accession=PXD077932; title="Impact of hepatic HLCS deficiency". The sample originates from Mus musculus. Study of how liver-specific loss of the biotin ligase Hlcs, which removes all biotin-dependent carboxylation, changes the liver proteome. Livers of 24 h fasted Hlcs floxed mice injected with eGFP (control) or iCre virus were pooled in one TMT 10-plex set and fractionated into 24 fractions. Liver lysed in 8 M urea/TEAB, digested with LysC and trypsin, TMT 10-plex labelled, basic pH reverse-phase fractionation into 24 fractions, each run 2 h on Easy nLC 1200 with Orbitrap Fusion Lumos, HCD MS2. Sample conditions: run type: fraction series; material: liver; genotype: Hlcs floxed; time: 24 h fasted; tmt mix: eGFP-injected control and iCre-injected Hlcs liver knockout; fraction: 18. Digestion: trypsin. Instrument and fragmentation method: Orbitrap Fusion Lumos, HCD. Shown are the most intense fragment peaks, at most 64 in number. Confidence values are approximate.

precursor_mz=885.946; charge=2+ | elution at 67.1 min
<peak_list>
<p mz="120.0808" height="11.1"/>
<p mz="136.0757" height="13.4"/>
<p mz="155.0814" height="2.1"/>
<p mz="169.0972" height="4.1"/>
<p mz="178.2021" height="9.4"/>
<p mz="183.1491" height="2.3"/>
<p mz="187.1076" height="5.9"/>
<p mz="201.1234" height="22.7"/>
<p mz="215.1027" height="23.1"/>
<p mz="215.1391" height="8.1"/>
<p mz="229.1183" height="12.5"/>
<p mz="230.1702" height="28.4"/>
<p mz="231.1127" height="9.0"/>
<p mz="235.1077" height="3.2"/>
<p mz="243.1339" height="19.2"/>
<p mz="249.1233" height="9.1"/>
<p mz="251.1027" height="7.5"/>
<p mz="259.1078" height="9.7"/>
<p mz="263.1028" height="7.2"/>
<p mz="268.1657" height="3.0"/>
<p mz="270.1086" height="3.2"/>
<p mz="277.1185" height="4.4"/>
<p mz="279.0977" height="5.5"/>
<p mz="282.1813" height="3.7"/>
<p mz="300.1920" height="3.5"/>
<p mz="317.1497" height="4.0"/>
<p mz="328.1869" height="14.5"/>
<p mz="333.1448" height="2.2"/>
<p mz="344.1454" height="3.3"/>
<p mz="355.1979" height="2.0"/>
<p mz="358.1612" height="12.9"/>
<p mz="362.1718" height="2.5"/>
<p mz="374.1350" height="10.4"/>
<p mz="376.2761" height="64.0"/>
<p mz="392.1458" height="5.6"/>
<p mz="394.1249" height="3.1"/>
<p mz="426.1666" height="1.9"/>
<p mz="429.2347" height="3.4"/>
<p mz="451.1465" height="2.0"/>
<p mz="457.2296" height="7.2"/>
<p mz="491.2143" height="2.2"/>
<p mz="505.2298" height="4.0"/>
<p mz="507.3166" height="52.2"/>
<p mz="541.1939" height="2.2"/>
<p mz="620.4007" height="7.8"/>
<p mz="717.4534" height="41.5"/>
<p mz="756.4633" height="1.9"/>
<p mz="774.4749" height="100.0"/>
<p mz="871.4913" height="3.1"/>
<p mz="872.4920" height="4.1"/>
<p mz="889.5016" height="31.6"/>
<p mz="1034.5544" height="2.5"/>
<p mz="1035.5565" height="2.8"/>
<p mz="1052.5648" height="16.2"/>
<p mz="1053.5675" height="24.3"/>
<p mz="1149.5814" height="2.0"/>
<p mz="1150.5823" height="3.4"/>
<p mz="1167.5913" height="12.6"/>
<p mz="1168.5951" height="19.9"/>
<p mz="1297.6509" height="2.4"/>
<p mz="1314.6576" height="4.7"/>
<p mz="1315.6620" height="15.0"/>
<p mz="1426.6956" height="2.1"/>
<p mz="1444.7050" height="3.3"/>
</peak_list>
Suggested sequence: VDIEFDYDGPLMK[TMT6plex]
Confidence: 99%
PTMs: a TMT 6/10/11-plex tag on K13
Cleavages seen: 11 of 12
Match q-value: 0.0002
Protein: 4-aminobutyrate aminotransferase, mitochondrial (Abat, P61922)
Species: Mus musculus
Observed mass: 1769.877 Da
Stretches of unproven order: V1-D2
Fragment ions: 120.08 immonium F, 136.08 immonium Y, 155.08 int(GP), 187.11 a2, 201.12 int(DI-28), 215.10 b2, 215.14 int(IE-28), 229.12 int(DI), 230.17 intact tag, 235.11 int(FD-28), 243.13 int(IE), 249.12 int(EF-28), 251.10 int(DY-28), 259.11 int(EF-18), 263.10 int(FD), 268.17 int(GPL), 270.11 int(DGP), 277.12 int(EF), 279.10 int(DY), 300.19 a3, 328.19 b3, 358.16 int(DIE), 374.14 int(EFD-18), 376.28 y1, 392.15 int(EFD), 394.12 int(DYD), 426.17 int(FDY), 429.23 a4, 451.15 int(DYDG), 457.23 b4, 505.23 int(DIEF), 507.32 y2, 541.19 int(FDYD), 620.40 y3, 717.45 y4, 774.47 y5, 871.49 y6-18, 889.50 y6, 1034.55 y7-18, 1035.56 y7-18+i, 1052.56 y7, 1149.58 y8-18, 1167.59 y8, 1314.66 y9